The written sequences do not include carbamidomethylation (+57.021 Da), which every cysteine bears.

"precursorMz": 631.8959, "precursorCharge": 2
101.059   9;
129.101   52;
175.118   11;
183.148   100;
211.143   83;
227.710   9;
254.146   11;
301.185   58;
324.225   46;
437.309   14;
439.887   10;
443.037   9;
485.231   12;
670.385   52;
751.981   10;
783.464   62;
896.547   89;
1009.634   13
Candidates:
- PLLHRKPFVR (fairly high)
Modified residues: none
Calculated mass: 1261.7771 Da
Error: +0.1 ppm
Intensity explained: 37%
Bond coverage: 3 of 9
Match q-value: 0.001
Stretches of unproven order: P1-L2, H4-V9
Identified fragments: 175.118: y1; 183.148: a2; 211.143: b2; 324.225: b3

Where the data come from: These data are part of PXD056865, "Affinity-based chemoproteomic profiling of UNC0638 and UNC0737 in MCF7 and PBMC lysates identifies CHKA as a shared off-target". organism=Homo sapiens. The sample: strain: peripheral blood mononuclear cells; material: whole cell lysate; extract: affinity pull-down on immobilised UNC0965 (biotinylated UNC0638). Digestion was done with trypsin. The spectra were recorded on Q Exactive. Multiply charged fragments may be listed at their singly charged m/z, since the data were charge-deconvoluted.